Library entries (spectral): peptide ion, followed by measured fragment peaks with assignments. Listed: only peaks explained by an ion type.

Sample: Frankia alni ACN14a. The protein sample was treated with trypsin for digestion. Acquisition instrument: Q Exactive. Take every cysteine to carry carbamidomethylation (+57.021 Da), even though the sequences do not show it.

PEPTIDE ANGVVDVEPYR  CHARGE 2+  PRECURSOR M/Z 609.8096
#1 136.076	8% imm. Y
#2 169.061	10% b2-NH3
#3 172.072	5% internal NG
#4 175.119	19% y1
#5 186.088	27% b2
#6 225.098	19% b3-H2O
#7 243.109	55% b3
#8 271.140	8% internal NGV
#9 314.182	14% a4
#10 324.167	11% b4-H2O
#11 325.150	12% b4-NH3
#12 342.178	11% b4
#13 418.209	12% y3-NH3
#14 435.236	41% y3
#15 564.279	20% y4
#16 663.347	48% y5
#17 778.374	64% y6
#18 877.443	100% y7
#19 976.511	9% y8
#20 1033.533	22% y9
P(correct): 0.99

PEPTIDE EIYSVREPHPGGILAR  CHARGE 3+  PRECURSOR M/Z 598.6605
#1 136.076	23% imm. Y
#2 175.119	23% y1
#3 207.125	8% internal PH-CO
#4 215.139	58% a2
#5 235.119	25% internal PH
#6 243.133	11% b2
#7 342.214	51% y7 2+
#8 459.270	6% y9 2+
#9 529.346	11% y5
#10 586.368	41% y6
#11 592.658	8% p-H2O 3+
#12 683.421	100% y7
#13 694.892	21% y13 2+
#14 748.399	7% b6
#15 767.914	7% y14-NH3 2+
#16 776.425	64% y14 2+
#17 849.448	15% a7
#18 859.430	10% b7-H2O
#19 877.442	24% b7
#20 974.496	7% b8
#21 1083.559	11% a9
#22 1093.542	6% b9-H2O
#23 1111.555	24% b9
P(correct): 0.99

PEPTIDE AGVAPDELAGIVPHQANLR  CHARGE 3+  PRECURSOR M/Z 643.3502
#1 157.097	6% internal GV
#2 175.119	14% y1
#3 185.092	7% internal PD-CO
#4 185.128	7% internal LA
#5 213.087	19% internal PD
#6 228.134	60% b3
#7 235.120	6% internal PH
#8 242.150	11% internal LAG
#9 271.176	12% y2-NH3
#10 299.171	10% b4
#11 342.129	30% internal PDE
#12 369.705	8% y6 2+
#13 418.230	23% y7 2+
#14 455.214	18% internal PDEL
#15 473.285	6% y4
#16 526.250	9% internal PDELA
#17 588.338	8% y11 2+
#18 601.343	11% y5
#19 738.399	6% y6
#20 815.438	10% y15 2+
#21 835.454	100% y7
#22 934.521	31% y8
#23 1104.628	30% y10
#24 1175.668	20% y11
P(correct): 0.99